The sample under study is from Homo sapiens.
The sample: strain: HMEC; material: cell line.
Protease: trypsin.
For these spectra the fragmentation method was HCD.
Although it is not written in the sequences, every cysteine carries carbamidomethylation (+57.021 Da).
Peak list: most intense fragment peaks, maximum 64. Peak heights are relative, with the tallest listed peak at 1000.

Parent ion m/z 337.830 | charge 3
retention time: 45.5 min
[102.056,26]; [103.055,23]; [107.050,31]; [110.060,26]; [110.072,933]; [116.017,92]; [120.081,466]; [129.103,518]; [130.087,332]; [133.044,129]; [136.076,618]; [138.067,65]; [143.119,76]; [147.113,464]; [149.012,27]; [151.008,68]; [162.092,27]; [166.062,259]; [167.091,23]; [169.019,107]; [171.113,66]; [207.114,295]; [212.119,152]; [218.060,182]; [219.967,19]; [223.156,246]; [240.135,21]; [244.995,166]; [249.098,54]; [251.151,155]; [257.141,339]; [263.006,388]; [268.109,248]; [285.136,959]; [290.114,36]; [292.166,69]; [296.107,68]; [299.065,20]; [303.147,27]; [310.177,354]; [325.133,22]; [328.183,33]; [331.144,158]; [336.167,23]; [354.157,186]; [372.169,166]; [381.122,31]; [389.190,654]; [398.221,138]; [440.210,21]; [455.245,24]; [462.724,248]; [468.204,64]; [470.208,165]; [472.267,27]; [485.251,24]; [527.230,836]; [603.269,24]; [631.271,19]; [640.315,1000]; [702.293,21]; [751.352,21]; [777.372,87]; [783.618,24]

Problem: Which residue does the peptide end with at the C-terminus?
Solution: Lysine (K)

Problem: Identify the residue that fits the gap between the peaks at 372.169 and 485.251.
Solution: The spacing comes out at 113.082. That corresponds to leucine or isoleucine (L/I), residue mass 113.084.

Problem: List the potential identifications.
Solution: {"SFHIGCYK": "very strong, 99%"}

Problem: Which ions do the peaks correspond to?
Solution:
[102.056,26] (?); [103.055,23] (?); [107.050,31] (?); [110.060,26] (?); [110.072,933] (imm(H)); [116.017,92] (?); [120.081,466] (imm(F)); [129.103,518] (y1-H2O); [130.087,332] (y1-NH3); [133.044,129] (imm(C(cam))); [136.076,618] (imm(Y)); [138.067,65] (?); [143.119,76] (internal IG-CO); [147.113,464] (y1); [149.012,27] (?); [151.008,68] (?); [162.092,27] (?); [166.062,259] (?); [167.091,23] (?); [169.019,107] (?); [171.113,66] (internal IG); [207.114,295] (a2); [212.119,152] (?); [218.060,182] (internal GC); [219.967,19] (?); [223.156,246] (internal HI-CO); [240.135,21] (?); [244.995,166] (?); [249.098,54] (?); [251.151,155] (internal HI); [257.141,339] (internal FH-CO); [263.006,388] (?); [268.109,248] (?); [285.136,959] (internal FH); [290.114,36] (?); [292.166,69] (y2-H2O); [296.107,68] (?); [299.065,20] (?); [303.147,27] (?); [310.177,354] (y2); [325.133,22] (?); [328.183,33] (?); [331.144,158] (internal IGC); [336.167,23] (?); [354.157,186] (b3-H2O); [372.169,166] (b3); [381.122,31] (internal GCY); [389.190,654] (y6++); [398.221,138] (internal FHI); [440.210,21] (?); [455.245,24] (?); [462.724,248] (y7++); [468.204,64] (internal HIGC); [470.208,165] (y3); [472.267,27] (?); [485.251,24] (b4); [527.230,836] (y4); [603.269,24] (?); [631.271,19] (?); [640.315,1000] (y5); [702.293,21] (?); [751.352,21] (?); [777.372,87] (y6); [783.618,24] (?)